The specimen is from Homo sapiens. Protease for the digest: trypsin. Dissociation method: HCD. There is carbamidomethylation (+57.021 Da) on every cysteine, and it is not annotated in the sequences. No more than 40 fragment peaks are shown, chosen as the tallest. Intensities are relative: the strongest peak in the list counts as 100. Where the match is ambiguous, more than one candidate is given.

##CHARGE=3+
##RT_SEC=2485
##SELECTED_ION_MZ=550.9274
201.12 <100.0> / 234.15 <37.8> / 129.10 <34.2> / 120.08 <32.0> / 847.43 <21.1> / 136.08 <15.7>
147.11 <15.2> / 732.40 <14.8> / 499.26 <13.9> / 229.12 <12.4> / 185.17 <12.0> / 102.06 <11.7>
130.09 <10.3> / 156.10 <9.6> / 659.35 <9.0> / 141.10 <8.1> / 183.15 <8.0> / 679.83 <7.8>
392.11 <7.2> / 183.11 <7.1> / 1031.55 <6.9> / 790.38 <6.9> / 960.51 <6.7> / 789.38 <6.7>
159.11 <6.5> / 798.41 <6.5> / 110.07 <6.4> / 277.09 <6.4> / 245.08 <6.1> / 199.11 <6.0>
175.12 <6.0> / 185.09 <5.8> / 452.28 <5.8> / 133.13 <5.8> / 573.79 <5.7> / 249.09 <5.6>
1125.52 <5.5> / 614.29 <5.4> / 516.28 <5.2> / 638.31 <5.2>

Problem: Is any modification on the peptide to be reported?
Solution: Yes. Modification(s): oxidation on M3.

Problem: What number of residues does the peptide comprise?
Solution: It has 14 residues.

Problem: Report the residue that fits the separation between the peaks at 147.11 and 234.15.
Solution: The separation is 87.04, consistent with serine (S) at residue mass 87.03.

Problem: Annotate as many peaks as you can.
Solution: y1 (147.11), y2 (234.15), y6 (732.40), y7 (847.43), y8 (960.51), y9 (1031.55), y9++ (516.28), y10++ (573.79), y11++ (638.31), b2 (229.12), y1-H2O (129.10), y1-NH3 (130.09), b10-CH4SO (1125.52), a2 (201.12), int ED (245.08), int M(+15.99)E-CO (249.09), int M(+15.99)E (277.09), int M(+15.99)ED (392.11), int IDNR (499.26), Imm-E (102.06)

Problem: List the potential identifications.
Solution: DIM(+15.99)EDAIDNRLDSK
Assignment confidence: 99%

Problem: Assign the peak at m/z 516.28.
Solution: For m/z 516.28, the assignment is y9++: the last 9 residues (AIDNRLDSK), charge 2+.